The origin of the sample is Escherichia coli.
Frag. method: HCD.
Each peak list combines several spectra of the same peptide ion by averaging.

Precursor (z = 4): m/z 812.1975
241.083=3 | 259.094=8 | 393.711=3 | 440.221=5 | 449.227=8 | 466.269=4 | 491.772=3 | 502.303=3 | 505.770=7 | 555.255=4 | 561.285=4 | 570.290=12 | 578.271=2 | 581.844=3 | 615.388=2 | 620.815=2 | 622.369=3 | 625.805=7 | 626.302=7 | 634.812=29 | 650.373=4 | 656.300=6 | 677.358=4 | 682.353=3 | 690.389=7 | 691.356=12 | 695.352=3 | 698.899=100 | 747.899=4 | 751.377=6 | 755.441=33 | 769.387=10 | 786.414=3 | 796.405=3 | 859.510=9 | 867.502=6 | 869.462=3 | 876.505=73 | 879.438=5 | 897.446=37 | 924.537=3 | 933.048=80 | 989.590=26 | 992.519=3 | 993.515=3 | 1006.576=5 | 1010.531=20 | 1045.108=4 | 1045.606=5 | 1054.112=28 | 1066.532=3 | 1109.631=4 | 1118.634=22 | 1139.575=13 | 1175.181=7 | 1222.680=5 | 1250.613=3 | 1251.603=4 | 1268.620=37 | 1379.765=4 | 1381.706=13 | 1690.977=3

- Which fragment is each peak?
  241.083 (int EE-18), 259.094 (int EE), 440.221 (b8-18^2), 449.227 (b8^2), 466.269 (y11^3), 502.303 (y4), 505.770 (b9^2), 555.255 (b5), 561.285 (b10-18^2), 570.290 (b10^2), 581.844 (y9^2), 615.388 (y5), 622.369 (y15^3), 625.805 (b11-18^2), 626.302 (b11-17^2), 634.812 (b11^2), 650.373 (y10^2), 656.300 (b6), 682.353 (b12-18^2), 690.389 (y11-17^2), 691.356 (b12^2), 698.899 (y11^2), 747.899 (b13^2), 751.377 (b7-18), 755.441 (y12^2), 769.387 (b7), 859.510 (y7), 867.502 (y14-18^2), 869.462 (a8), 876.505 (y14^2), 879.438 (b8-18), 897.446 (b8), 924.537 (y15-17^2), 933.048 (y15^2), 989.590 (y16^2), 992.519 (b9-18), 993.515 (b9-18 isotope), 1006.576 (y8), 1010.531 (b9), 1045.108 (y17-18^2), 1045.606 (y17-17^2), 1054.112 (y17^2), 1109.631 (y18-18^2), 1118.634 (y18^2), 1139.575 (b10), 1175.181 (y19^2), 1250.613 (b11-18), 1251.603 (b11-18 isotope), 1268.620 (b11), 1379.765 (y11-17), 1381.706 (b12)

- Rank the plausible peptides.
  TTNTHTLQIEEILELLPHRFPFLLVDR, confident, 99%